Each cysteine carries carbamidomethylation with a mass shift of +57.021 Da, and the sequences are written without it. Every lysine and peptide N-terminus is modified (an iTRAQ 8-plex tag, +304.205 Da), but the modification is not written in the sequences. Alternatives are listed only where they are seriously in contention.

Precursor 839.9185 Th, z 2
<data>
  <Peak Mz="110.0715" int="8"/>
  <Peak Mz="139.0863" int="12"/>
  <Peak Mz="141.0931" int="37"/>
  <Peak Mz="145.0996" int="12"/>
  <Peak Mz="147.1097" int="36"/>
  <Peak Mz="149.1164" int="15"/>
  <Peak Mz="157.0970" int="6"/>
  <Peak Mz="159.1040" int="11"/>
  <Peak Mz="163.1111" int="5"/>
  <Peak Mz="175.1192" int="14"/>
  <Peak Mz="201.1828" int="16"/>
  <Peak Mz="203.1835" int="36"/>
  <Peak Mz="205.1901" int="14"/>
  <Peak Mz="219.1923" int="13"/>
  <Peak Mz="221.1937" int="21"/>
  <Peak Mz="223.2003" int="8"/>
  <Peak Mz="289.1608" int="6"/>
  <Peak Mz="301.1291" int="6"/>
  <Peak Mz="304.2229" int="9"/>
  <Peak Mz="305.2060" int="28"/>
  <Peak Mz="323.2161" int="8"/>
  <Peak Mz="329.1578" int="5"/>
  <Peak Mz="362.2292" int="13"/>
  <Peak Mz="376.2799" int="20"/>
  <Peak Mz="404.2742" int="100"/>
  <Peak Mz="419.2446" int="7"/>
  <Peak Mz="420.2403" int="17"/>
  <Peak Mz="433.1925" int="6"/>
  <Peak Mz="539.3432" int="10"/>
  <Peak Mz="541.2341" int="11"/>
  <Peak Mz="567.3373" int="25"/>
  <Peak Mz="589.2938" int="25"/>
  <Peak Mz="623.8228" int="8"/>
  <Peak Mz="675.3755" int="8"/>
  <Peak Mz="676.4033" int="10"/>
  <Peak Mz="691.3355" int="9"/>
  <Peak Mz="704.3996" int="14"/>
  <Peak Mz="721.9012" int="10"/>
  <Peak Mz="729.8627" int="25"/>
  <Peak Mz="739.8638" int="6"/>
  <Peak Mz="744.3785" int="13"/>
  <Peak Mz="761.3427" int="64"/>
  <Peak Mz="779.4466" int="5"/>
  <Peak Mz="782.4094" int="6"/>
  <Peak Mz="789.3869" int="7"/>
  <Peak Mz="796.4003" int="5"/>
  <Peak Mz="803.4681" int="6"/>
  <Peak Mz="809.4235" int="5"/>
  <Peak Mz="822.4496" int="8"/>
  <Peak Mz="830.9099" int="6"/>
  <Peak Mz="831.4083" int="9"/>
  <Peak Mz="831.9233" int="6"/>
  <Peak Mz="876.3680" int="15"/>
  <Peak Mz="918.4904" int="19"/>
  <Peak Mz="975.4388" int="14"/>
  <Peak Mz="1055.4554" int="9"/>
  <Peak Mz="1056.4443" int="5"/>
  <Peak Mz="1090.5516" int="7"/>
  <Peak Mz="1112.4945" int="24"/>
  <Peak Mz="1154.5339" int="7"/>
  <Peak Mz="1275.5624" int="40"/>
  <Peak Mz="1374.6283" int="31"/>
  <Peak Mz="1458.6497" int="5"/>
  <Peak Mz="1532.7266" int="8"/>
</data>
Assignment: VYHVDGDRPDTT 0.99
Modified residues: only the fixed ones | Monoisotopic mass: 1677.8265 Da | Explained intensity: 48% | Backbone bonds with an ion: 8 of 11 | Protein match: Sphingomyelin phosphodiesterase (C7M84_010763, A0A423T323) | Residues whose order the peaks leave open: G6-D7, P9-D10
Fragment assignments: {"imm. H": 110.07, "int YH": 301.13, "int GDR": 329.16, "a1": 376.28, "b1": 404.27, "y4": 433.19, "a2": 539.34, "b2": 567.34, "y5": 589.29, "b8^2+": 623.82, "a3": 676.40, "b3": 704.40, "b10^2+": 729.86, "y7": 761.34, "b4": 803.47, "precursor-18^2+": 830.91, "precursor-17^2+": 831.41, "y8": 876.37, "b5": 918.49, "y9": 975.44, "b7": 1090.55, "y10": 1112.49, "y11": 1275.56}

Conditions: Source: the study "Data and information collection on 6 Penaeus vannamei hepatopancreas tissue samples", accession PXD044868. Sample organism: Penaeus vannamei. The sample: material: hepatopancreas; treatment: white spot syndrome virus infection; time: 12 h post infection. Proteins were proteolysed with trypsin. The mass spectrometer used for acquisition was Q Exactive HF.